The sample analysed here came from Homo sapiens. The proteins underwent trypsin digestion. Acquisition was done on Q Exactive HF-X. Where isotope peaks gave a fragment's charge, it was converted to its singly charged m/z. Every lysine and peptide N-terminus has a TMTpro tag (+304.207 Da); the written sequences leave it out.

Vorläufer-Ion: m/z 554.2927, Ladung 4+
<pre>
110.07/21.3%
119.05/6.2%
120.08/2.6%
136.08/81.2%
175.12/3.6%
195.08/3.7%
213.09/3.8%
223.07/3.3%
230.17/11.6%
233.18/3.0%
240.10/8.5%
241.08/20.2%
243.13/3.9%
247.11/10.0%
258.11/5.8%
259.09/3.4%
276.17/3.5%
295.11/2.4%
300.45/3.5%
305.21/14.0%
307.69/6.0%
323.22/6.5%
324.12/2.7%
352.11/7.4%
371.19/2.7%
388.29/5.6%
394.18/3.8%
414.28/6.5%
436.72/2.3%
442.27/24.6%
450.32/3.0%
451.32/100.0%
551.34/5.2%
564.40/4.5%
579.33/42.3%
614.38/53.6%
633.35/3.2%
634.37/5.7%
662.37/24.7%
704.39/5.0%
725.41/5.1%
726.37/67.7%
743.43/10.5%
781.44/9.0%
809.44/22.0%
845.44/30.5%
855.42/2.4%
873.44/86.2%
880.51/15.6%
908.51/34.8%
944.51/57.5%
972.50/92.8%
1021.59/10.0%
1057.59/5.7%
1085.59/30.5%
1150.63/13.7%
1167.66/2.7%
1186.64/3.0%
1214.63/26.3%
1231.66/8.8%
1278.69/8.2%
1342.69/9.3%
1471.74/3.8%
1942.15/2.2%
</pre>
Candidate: HHM[Oxidation]FVLEQEEYK (prob. 0.99)
Elemental formula: C88[13C]14H154N20[15N]4O28S
Calculated monoisotopic mass: 2213.1436 Da
Precursor mass error: -0.9 ppm
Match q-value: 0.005
Termini: one end was not made by the enzyme
Stretches of unproven order: none
Annotation: 110.07 = imm(H); 120.08 = imm(F); 136.08 = imm(Y); 240.10 = int(EQ-H2O); 241.08 = int(EE-H2O); 243.13 = int(LE); 258.11 = int(EQ); 259.09 = int(EE); 295.11 = int(M[Oxidation]F); 305.21 = intact tag; 307.69 = y2++; 371.19 = int(LEQ); 394.18 = int(M[Oxidation]FV); 414.28 = a1; 442.27 = b1; 451.32 = y1; 551.34 = a2; 579.33 = b2; 614.38 = y2; 662.37 = b3-CH4SO; 725.41 = y3-H2O; 726.37 = b3; 743.43 = y3; 809.44 = b4-CH4SO; 845.44 = a4; 855.42 = b4-H2O; 873.44 = b4; 908.51 = b5-CH4SO; 944.51 = a5; 972.50 = b5; 1021.59 = b6-CH4SO; 1057.59 = a6; 1085.59 = b6; 1150.63 = b7-CH4SO; 1186.64 = a7; 1214.63 = b7; 1278.69 = b8-CH4SO; 1342.69 = b8; 1471.74 = b9